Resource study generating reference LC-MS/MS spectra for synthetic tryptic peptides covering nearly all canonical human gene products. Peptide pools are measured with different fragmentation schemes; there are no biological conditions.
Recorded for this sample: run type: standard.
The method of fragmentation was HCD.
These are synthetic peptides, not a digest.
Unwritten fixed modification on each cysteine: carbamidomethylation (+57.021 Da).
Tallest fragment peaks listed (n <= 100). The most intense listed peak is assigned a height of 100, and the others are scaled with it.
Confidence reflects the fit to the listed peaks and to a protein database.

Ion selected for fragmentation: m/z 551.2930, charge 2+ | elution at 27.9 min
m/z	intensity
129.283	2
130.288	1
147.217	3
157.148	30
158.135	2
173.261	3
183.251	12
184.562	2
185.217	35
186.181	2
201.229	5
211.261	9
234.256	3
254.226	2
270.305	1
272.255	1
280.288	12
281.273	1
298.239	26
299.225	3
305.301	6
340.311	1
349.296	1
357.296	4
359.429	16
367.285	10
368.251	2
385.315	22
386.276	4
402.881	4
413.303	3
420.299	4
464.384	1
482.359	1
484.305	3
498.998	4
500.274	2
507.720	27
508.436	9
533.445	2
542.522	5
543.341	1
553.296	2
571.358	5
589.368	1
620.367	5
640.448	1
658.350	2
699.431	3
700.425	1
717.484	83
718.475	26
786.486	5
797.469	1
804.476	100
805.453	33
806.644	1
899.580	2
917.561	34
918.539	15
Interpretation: SPISPLSDASK [60%] / anything else [40%]
Fragment matches: no ion series assigned